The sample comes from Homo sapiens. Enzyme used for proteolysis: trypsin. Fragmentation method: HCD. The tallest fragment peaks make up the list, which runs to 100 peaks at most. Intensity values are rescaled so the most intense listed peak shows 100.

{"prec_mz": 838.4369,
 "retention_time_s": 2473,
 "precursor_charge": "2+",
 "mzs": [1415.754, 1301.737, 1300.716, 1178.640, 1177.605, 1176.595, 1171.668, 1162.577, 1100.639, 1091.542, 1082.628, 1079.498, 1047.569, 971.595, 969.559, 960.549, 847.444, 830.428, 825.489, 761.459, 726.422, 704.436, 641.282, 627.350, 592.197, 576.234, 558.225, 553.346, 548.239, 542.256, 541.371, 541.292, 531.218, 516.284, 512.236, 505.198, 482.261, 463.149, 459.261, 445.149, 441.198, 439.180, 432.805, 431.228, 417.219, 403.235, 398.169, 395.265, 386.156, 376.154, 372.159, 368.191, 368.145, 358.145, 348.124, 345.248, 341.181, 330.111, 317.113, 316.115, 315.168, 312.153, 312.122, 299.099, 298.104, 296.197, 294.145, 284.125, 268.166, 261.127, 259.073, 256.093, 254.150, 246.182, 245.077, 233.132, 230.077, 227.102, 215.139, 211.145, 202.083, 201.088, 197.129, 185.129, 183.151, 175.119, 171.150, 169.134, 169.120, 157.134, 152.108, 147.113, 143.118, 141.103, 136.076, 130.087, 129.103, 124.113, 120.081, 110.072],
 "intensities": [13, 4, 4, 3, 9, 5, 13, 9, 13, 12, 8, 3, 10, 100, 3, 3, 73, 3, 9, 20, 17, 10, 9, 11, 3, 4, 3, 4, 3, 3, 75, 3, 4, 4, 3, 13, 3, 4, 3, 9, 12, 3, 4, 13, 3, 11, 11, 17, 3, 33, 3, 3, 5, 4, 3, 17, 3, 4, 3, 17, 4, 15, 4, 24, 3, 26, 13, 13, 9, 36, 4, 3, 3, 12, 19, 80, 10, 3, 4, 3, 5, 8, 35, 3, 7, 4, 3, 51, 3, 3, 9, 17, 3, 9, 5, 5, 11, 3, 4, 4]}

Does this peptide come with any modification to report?
Yes, list oxidation on M1.

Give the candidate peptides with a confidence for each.
M[+15.9949]IDEAEPLGYPVVVK
Confidence: almost certain

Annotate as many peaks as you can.
971.595	y9
233.132	a2
541.371	y5
261.127	b2
197.129	b2-CH4SO
376.154	b3
296.197	int. PVV
761.459	y7
245.077	int. DE
147.113	y1
395.265	int. PVVV
316.115	int. DEA
345.248	y3
431.228	int. PLGY
1415.754	y13
1100.639	y10
505.198	b4
1171.668	y11
441.198	b4-CH4SO
246.182	y2
627.350	int. PLGYPV
129.103	y1-H2O
704.436	y6
268.166	int. PLG
641.282	b6-CH4SO
201.088	int. EA
1082.628	y10-H2O
183.151	int. PL-CO
130.087	y1-NH3
136.076	immonium Y
576.234	b5
1300.716	y12
358.145	b3-H2O
512.236	b5-CH4SO
548.239	a5
558.225	b5-H2O
298.104	int. DEA-H2O
459.261	int. YPVV
211.145	int. PL
227.102	int. EP

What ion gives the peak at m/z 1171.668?
Peak at m/z 1171.668, assigned y11: the last 11 residues (AEPLGYPVVVK), charge 1+.

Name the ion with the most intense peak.
At m/z 971.595 the ion is y9, which denotes the last 9 residues (PLGYPVVVK), charge 1+.

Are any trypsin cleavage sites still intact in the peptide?
Count: 0.